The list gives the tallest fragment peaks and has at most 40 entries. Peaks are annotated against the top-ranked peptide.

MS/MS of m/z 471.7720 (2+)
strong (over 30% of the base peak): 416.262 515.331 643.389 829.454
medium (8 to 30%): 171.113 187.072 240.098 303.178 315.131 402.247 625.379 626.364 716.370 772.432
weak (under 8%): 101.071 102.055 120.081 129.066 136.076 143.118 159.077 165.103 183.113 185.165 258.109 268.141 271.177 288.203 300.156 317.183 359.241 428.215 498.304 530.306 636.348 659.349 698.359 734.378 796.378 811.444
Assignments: 288.203 [y2 +RL]; 359.241 [y3 +A]; 416.262 [y4 +G]; 515.331 [y5 +V]; 643.389 [y6 +Q]; 772.432 [y7 +E]; 829.454 [y8 +G]; 171.113 [b2 +IG]; 300.156 [b3 +E]; 428.215 [b4 +Q]; 811.444 [b8]; 271.177 [y2-NH3]; 498.304 [y5-NH3]; 626.364 [y6-NH3]; 143.118 [a2]; 129.066 [internal GA]; 159.077 [internal GE-CO]; 187.072 [internal GE]; 240.098 [internal EQ-H2O]; 258.109 [internal EQ]; 315.131 [internal GEQ]; 101.071 [immonium Q]; 102.055 [immonium E]
Candidate sequences:
1. IGEQVGARL [99%]
Monoisotopic mass: 941.5294 Da | Precursor error: +0.0 ppm | Intensity explained: 78% | Bond coverage: 8 of 8 | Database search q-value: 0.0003 | Protein: Nucleolar protein 56 (nol-56, Q21276) | Position in protein: 306-314 | Measured neutral mass: 941.529 Da | Residues whose order the peaks leave open: none

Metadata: Organism: Caenorhabditis elegans. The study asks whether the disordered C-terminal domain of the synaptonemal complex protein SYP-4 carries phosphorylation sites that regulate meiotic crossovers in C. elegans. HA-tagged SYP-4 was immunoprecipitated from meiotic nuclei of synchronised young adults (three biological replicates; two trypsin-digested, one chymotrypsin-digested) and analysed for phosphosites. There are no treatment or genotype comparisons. Conditions of this sample: strain: syp-4::ha(ie29); gfp::cosa-1(meIs8); genotype: HA-tagged SYP-4, GFP-tagged COSA-1; material: meiotic nuclei from germline; time: young adult (48 hours after L1); medium: peptone-enriched nematode growth medium with E. coli OP50; treatment: bait: anti-HA antibody (SYP-4::HA); extract: anti-HA immunoprecipitation, in-gel digestion. Proteolytic enzyme: chymotrypsin.